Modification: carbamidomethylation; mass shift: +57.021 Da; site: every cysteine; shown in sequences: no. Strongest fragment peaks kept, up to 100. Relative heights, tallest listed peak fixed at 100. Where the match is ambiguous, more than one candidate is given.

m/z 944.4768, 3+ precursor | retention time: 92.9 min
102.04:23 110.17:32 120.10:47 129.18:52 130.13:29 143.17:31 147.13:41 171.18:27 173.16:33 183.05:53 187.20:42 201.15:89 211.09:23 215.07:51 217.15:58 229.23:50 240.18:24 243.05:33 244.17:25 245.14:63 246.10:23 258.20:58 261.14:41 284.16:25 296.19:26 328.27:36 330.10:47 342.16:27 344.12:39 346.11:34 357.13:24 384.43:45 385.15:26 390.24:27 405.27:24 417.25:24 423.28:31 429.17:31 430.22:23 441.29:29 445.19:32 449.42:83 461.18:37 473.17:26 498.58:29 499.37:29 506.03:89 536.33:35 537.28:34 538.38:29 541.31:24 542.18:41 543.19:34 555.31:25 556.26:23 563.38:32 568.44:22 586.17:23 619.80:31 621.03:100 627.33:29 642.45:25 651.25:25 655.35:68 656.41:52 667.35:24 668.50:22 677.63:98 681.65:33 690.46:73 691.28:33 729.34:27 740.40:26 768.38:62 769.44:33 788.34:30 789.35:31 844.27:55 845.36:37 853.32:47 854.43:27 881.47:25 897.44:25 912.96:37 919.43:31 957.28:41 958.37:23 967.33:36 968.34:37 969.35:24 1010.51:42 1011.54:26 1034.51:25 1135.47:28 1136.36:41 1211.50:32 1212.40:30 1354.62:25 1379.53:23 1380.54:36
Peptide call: IPGIHHILEVEDVPFTDMHDIFEK - firm, 99%
Modified residues: none | Elemental formula: C130H195N31O38S | Share of listed intensity explained: 31% | Measured neutral mass: 2830.409 Da
Fragment assignments: 147.13: y1, 423.28: y3, 536.33: y4, 651.25: y5, 788.34: y6, 919.43: y7, 1034.51: y8, 1135.47: y9, 568.44: y9^2, 1379.53: y11, 211.09: b2, 655.35: b6, 328.27: b6^2, 768.38: b7, 881.47: b8, 441.29: b8^2, 1010.51: b9, 506.03: b9^2, 555.31: b10^2, 619.80: b11^2, 677.63: b12^2, 957.28: b17^2, 405.27: y3-H2O, 183.05: a2, 240.18: a3, 627.33: a6, 110.17: Imm-H, 120.10: Imm-F, 769.44: b7 iso1, 1011.54: b9 iso1

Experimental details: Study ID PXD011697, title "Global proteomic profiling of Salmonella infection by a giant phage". Derived from Salmonella phage SPN3US. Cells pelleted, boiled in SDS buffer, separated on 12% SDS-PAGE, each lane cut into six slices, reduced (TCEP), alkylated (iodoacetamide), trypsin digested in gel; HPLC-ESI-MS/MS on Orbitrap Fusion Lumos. The sample: material: cells; medium: M9CA medium with glucose. Protease for the digest: trypsin. Instrument: Orbitrap Fusion Lumos. Expect fragment mass errors of up to 0.5 m/z.